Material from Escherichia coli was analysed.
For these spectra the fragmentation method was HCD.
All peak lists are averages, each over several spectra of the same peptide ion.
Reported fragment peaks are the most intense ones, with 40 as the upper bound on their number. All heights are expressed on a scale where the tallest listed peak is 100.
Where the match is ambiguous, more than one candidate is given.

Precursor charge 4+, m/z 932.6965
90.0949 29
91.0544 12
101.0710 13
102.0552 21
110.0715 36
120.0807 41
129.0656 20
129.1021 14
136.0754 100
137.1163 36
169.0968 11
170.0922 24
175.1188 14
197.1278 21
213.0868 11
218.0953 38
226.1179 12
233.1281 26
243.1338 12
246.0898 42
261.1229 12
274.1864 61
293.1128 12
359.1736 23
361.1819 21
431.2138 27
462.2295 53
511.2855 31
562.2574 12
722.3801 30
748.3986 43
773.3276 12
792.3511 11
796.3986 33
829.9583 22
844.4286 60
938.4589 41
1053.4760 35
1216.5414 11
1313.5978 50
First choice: TGVPTLLVARTDADAADLITSDCDPYDSEFITGER
Match probability: 0.60
Could also be: n/a
Marked peaks: 102.0552 is imm. E; 120.0807 is imm. F; 136.0754 is imm. Y; 175.1188 is y1+; 361.1819 is y3+; 462.2295 is y4+; 722.3801 is y6+; 938.4589 is y8+; 1053.4760 is y9+; 1216.5414 is y10+; 1313.5978 is y11+